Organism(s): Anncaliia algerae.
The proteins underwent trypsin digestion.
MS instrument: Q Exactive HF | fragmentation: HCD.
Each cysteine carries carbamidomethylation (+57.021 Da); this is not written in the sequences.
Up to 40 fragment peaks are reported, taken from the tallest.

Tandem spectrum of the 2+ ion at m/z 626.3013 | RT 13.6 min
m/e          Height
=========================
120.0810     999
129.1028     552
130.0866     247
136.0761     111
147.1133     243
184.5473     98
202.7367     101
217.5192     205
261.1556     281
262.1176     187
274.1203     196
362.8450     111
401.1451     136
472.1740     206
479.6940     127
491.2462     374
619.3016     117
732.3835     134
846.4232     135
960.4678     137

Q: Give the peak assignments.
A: imm F = 120.0810, y1-H2O = 129.1028, y1-NH3 = 130.0866, y1 = 147.1133, y2 = 261.1556, int. FN = 262.1176, b3-H2O = 274.1203, y4 = 491.2462, y5 = 619.3016, y6 = 732.3835, y7 = 846.4232, y8 = 960.4678

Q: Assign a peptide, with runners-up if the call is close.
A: GSFNNLQTENK (prob. 0.99)